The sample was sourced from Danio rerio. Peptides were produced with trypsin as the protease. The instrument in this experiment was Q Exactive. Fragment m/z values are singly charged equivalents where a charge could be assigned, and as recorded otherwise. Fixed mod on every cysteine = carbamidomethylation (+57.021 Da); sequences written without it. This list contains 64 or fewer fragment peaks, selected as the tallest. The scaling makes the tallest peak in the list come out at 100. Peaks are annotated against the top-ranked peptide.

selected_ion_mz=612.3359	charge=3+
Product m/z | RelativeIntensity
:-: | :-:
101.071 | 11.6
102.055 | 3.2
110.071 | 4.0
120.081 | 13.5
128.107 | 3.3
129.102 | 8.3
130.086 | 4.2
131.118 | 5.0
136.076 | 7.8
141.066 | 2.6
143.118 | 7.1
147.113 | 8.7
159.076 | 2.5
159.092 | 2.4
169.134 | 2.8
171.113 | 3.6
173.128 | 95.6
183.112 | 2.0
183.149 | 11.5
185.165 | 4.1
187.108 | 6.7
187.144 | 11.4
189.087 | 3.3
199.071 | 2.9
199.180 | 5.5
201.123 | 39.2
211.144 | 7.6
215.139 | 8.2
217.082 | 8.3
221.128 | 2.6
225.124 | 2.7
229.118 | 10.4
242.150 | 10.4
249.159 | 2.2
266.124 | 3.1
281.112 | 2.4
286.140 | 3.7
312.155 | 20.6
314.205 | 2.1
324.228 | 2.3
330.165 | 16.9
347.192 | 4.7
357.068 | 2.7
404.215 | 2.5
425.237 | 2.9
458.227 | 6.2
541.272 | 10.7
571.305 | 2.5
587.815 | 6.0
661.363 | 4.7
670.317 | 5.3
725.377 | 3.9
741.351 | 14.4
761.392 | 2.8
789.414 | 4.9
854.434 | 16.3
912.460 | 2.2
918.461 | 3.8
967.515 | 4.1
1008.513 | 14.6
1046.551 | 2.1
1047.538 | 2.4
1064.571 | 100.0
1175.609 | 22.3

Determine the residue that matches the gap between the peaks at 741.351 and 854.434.
Gap 113.083: leucine or isoleucine (L/I), residue mass 113.084.

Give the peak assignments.
mz,ion
147.113,y1
404.215,y3
541.272,y4
670.317,y5
741.351,y6
854.434,y7
967.515,y8
1064.571,y9
761.392,y13++
201.123,b2
314.205,b3
129.102,y1-H2O
130.086,y1-NH3
1046.551,y9-H2O
1047.538,y9-NH3
1175.609,y10-NH3
587.815,y10-H2O++
183.112,b2-H2O
173.128,a2
183.149,int. PI-CO
187.144,int. TL-CO
189.087,int. DT-CO
199.071,int. DT-H2O
211.144,int. PI
215.139,int. TL
217.082,int. DT
229.118,int. ID
242.150,int. LQ
266.124,int. HQ
312.155,int. IDT-H2O
324.228,int. PII
330.165,int. IDT
458.227,int. DTLQ
661.363,int. PIIAEH
101.071,imm(Q)
102.055,imm(E)
110.071,imm(H)

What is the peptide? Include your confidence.
SLIDTLQPIIAEHQEK
Conf.: 0.99
Not ruled out: n/a